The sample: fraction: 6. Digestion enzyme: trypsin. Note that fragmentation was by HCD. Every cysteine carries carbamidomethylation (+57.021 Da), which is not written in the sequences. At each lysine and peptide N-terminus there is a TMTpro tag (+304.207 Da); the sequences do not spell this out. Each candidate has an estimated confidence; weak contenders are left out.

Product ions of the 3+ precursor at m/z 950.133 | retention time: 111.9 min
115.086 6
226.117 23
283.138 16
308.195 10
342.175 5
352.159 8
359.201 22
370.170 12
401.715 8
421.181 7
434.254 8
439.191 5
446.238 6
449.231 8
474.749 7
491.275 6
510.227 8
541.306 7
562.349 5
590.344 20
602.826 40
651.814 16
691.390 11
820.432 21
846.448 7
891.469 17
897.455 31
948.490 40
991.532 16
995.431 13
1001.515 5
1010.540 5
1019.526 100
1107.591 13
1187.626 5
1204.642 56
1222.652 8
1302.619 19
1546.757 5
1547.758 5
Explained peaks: y3 359.201, y8 995.431, y11 1302.619, y11^2+ 651.814, b1 434.254, b2 491.275, b3 590.344, b4 691.390, b5 820.432, b6 891.469, b7 948.490, b8 1019.526, b14 1546.757, y3-17 342.175, y5-98 541.306, y8-98 897.455, y8-98^2+ 449.231, y9-98 1010.540, y10-98 1107.591, y11-98 1204.642, y11-98^2+ 602.826, b8-18 1001.515, a3 562.349, a8 991.532, internal-PQ 226.117, internal-PQG 283.138, internal-PPL 308.195, internal-PQGS 370.170, b14 13C 1547.758
Ranking:
  EGVTEAGAPQGSSAPPLPCVLS[Phospho]PSR [95%]
PTMs: phosphorylation on S22 | Bond coverage: 11 of 24 | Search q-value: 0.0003